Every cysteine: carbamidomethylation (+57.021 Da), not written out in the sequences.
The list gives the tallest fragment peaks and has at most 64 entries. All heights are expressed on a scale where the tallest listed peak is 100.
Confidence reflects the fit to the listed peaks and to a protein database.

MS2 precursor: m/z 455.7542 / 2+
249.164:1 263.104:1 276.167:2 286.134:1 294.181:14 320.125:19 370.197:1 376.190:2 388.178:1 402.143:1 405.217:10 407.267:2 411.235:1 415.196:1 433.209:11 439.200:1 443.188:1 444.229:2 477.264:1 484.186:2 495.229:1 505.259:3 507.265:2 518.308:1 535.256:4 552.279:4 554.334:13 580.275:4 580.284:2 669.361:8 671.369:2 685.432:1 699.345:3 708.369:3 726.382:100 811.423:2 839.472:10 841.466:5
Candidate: ALGDFIFK
ID confidence: secure
Alternative assignments: none
Calculated mass: 909.4960 Da
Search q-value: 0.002
Peak annotations: y6 = 726.382, GDF internal = 320.125, y2 = 294.181, y4 = 554.334, LGDF internal = 433.209, y7 = 839.472, y5 = 669.361, y6-H2O = 708.369, DFI internal = 376.190, y3 = 407.267, y7-H2O++ = 411.235, DF internal = 263.104

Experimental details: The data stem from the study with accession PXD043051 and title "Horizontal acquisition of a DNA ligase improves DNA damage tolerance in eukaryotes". The sample was prepared from Adineta vaga. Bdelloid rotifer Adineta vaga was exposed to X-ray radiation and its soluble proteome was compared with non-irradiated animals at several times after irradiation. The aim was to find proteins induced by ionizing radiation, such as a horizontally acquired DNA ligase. Sample details: material: whole animal soluble protein extract. The digest was prepared with trypsin. Mass spectrometer: timsTOF Pro.